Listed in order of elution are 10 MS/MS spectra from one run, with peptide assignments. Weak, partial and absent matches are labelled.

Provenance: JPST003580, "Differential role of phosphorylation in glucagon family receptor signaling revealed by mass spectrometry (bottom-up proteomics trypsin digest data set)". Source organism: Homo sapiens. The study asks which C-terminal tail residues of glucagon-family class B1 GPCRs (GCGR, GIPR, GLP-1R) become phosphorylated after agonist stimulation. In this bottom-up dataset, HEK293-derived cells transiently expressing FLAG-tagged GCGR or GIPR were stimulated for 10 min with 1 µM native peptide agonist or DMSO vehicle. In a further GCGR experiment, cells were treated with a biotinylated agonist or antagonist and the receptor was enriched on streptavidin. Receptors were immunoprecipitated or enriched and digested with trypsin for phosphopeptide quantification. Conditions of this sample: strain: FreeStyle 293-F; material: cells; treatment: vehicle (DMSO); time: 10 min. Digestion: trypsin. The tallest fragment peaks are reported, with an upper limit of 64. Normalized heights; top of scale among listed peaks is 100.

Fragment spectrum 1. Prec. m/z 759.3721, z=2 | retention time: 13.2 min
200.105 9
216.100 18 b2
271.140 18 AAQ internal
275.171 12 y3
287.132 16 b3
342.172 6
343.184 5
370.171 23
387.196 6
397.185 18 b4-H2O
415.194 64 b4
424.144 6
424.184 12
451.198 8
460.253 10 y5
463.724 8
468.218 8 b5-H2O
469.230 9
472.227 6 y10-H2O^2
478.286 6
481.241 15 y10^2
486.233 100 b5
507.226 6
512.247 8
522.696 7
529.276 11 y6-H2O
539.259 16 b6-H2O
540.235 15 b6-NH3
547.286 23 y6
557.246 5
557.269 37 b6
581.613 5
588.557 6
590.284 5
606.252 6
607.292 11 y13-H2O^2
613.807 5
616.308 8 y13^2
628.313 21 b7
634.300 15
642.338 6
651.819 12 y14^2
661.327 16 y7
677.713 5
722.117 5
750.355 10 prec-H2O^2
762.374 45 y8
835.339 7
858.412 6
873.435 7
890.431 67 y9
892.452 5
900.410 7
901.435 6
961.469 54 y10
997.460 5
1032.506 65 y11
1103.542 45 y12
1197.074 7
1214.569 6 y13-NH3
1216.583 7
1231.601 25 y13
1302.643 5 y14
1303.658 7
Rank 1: [Carbamidomethyl]-SAAQAAAQTNSNAAGK (0.60)

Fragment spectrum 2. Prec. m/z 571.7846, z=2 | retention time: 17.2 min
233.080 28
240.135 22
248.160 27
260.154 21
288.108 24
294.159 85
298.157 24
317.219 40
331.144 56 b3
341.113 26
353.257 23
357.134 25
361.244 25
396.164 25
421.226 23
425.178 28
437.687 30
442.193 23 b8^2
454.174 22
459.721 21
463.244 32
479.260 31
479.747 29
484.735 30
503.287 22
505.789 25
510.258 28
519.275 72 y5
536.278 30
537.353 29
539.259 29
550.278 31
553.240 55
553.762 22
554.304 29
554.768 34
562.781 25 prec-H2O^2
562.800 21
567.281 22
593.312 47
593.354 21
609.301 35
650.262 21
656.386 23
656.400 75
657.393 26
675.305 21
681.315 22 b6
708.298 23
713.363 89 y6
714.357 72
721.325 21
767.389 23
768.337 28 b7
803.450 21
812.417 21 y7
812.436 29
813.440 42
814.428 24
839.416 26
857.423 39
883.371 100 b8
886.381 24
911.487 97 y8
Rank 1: AC[Carbamidomethyl]VVH[Carbamidomethyl]GSDLK (0.75)

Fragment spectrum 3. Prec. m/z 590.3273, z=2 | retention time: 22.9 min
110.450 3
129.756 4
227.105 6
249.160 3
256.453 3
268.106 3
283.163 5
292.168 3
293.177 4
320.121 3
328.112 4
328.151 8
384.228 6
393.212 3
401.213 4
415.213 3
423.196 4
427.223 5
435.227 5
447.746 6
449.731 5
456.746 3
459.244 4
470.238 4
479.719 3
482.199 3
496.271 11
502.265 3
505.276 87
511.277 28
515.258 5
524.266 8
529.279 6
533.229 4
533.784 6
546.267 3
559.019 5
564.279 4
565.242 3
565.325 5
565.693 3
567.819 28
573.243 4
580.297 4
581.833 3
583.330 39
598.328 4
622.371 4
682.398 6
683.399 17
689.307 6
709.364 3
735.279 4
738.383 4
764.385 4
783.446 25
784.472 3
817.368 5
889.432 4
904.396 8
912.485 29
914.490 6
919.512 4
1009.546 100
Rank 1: none found

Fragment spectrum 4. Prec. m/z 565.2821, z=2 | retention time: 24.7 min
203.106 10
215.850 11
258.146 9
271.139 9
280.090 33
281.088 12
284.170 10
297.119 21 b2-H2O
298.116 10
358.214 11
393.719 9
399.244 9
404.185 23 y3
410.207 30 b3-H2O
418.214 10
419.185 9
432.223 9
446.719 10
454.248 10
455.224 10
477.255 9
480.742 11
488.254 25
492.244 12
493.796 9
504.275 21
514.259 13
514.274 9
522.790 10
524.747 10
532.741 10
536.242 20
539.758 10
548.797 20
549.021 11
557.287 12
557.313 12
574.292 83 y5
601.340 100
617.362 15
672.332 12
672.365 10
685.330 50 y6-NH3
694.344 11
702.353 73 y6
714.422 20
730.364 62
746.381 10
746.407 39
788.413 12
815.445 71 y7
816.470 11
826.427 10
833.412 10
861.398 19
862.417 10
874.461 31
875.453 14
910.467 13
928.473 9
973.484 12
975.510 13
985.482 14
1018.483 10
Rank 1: [Carbamidomethyl]-EQLQGLNDR (0.30); else E[Carbamidomethyl]QLQGLNDR (0.25)

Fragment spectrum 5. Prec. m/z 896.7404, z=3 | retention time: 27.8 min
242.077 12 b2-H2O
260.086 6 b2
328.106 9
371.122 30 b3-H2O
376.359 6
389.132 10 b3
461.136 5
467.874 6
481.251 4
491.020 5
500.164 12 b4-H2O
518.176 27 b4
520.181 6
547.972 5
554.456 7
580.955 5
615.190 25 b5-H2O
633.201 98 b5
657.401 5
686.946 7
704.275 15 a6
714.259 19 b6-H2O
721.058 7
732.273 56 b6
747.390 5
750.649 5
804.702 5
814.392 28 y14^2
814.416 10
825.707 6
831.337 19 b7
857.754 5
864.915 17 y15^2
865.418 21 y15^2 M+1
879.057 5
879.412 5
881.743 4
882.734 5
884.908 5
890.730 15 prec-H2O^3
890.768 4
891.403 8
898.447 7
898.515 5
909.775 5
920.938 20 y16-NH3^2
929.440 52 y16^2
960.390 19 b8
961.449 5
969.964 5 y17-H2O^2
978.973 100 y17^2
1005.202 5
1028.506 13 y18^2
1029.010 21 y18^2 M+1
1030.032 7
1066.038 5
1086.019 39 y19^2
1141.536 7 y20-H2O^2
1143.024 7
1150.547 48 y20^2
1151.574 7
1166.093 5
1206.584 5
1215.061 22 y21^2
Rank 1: [Carbamidomethyl]-DSEEDVVETPAVSHDEHTHQEIK (0.25); else D[Carbamidomethyl]SEEDVVETPAVSHDEHTHQEIK (0.10)

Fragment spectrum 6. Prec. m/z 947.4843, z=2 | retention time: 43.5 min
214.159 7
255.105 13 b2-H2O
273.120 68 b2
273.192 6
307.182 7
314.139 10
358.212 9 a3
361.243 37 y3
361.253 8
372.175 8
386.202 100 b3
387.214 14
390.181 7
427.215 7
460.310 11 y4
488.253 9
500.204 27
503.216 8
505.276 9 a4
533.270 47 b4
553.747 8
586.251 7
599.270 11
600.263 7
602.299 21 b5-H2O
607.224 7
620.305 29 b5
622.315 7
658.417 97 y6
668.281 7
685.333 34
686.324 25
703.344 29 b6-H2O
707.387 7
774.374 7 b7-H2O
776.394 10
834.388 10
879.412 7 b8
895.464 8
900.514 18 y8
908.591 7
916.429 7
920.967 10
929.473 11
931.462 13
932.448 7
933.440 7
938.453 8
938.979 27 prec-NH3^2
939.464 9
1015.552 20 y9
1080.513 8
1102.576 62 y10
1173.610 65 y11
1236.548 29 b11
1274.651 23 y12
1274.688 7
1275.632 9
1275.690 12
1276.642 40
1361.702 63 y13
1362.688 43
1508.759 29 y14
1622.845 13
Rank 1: [Carbamidomethyl]-SQIFSTASDNQPTVTIK (0.75)

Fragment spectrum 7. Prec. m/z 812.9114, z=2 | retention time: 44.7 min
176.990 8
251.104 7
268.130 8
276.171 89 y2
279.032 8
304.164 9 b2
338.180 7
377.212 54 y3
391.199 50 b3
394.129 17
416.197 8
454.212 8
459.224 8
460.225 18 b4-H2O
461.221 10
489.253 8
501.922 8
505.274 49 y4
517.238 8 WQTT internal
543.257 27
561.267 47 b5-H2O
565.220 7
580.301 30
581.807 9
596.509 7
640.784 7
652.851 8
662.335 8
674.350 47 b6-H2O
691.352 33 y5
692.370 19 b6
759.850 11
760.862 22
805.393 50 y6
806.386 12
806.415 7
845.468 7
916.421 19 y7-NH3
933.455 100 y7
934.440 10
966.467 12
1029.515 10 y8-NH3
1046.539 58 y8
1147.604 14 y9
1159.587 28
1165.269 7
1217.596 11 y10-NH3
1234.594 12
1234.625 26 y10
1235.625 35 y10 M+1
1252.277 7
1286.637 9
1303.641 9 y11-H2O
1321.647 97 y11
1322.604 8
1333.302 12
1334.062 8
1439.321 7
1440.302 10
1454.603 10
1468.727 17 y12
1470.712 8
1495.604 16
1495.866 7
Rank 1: [Carbamidomethyl]-VFSSTLQNWQTTR (0.90)
From protein: Exportin-T (XPOT, O43592) | Position in protein: 430-442 | Organism: Homo sapiens

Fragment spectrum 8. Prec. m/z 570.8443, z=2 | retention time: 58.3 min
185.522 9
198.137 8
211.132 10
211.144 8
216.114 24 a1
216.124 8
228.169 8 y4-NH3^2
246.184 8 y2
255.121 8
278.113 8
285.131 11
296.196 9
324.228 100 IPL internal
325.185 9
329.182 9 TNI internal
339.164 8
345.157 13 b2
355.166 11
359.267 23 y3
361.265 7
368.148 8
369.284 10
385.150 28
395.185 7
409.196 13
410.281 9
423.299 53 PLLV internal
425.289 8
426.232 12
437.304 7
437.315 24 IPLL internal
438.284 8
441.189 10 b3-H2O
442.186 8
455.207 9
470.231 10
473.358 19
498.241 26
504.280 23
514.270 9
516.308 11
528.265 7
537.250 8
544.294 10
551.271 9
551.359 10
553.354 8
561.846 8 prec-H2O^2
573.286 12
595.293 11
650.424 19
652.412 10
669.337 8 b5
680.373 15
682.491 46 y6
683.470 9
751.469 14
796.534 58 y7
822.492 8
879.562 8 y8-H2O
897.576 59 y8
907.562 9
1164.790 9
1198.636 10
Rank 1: [Carbamidomethyl]-WTNIPLLVK (0.90)
From protein: Importin-9 (IPO9, Q96P70) | Position in protein: 908-916 | Organism: Homo sapiens

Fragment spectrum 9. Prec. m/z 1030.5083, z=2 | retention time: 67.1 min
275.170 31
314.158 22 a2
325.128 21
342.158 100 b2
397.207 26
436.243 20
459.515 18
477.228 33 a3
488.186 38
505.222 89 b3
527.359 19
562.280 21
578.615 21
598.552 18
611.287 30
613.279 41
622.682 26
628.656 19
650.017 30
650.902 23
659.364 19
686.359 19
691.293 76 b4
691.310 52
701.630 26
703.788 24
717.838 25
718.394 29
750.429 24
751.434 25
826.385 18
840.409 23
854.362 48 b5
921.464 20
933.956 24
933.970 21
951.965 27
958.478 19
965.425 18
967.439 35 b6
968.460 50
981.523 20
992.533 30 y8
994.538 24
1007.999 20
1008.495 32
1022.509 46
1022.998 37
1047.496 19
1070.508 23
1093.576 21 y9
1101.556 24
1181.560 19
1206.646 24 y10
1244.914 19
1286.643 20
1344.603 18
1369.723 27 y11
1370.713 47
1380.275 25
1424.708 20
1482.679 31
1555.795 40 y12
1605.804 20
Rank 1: [Carbamidomethyl]-HFYWYLTNEGIQYLR (0.20); else H[Carbamidomethyl]FYWYLTNEGIQYLR (0.15)

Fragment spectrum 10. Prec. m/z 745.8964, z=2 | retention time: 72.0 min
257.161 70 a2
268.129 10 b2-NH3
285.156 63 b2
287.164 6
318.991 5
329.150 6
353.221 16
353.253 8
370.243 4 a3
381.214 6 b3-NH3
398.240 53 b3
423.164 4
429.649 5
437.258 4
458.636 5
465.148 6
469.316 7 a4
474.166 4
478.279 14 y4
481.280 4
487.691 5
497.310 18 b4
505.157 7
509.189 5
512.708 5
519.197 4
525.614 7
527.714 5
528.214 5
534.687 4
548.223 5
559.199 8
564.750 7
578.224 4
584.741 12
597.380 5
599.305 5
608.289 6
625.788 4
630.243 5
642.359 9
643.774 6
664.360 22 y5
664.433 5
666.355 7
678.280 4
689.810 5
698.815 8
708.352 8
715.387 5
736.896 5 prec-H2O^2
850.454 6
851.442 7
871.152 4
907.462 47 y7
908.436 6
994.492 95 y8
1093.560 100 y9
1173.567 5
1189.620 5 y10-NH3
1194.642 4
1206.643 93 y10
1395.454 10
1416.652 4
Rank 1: [Carbamidomethyl]-NLLVSGWWGFVR (0.70)